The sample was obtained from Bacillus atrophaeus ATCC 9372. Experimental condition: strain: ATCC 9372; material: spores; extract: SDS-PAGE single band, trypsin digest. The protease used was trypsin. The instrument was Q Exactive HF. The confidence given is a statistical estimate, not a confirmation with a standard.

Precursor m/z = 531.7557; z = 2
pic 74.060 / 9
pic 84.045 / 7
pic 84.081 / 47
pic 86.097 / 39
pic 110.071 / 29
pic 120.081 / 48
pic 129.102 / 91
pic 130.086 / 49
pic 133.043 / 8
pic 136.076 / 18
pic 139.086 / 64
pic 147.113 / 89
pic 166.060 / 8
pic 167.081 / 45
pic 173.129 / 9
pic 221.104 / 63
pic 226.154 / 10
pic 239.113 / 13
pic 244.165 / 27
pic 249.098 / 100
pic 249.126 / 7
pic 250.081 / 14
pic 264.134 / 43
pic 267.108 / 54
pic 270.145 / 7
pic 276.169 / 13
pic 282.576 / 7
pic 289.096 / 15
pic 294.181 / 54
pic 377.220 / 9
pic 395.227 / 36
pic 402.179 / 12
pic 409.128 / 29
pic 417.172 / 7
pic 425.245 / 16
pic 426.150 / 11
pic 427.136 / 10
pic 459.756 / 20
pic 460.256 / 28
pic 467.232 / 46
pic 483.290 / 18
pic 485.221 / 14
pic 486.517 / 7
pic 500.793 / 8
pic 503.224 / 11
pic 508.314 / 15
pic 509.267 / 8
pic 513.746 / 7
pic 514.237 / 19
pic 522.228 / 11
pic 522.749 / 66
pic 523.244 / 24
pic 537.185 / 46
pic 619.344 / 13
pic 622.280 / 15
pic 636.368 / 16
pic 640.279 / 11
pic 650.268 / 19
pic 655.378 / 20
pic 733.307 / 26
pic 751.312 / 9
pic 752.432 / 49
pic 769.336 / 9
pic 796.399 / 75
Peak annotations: 249.098 [b2-H2O], 129.102 [y1-H2O], 147.113 [y1], 796.399 [y6], 522.749 [p-H2O(2+)], 267.108 [b2], 294.181 [y2], 130.086 [y1-NH3], 120.081 [Imm-F], 84.081 [Imm-K-NH3], 467.232 [y7(2+)], 537.185 [b4-H2O], 86.097 [Imm-L/I], 395.227 [y3], 110.071 [Imm-H], 409.128 [b3-H2O], 523.244 [p-NH3(2+)], 650.268 [b5-H2O], 636.368 [y5], 508.314 [y4], 289.096 [C[+57.0215]Q internal], 619.344 [y5-NH3], 239.113 [a2], 276.169 [y2-H2O], 402.179 [C[+57.0215]QL internal], 503.224 [C[+57.0215]QLT internal], 427.136 [b3], 74.060 [Imm-T], 751.312 [b6-H2O], 377.220 [y3-H2O], 769.336 [b6], 133.043 [Imm-C(cam)], 84.045 [Imm-E-H2O]
Best candidate: EHC[+57.0215]QLTFK - 99%
Chemical formula: C46H71N13O14S | Error: +0.4 ppm | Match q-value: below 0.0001 | Protein match: L-lysine N6-monooxygenase MbtG (BATR1942_02540, A0ABM5LUN7) | Location: 306-313 | Measured neutral mass: 1061.497 Da | Residues whose order the peaks leave open: none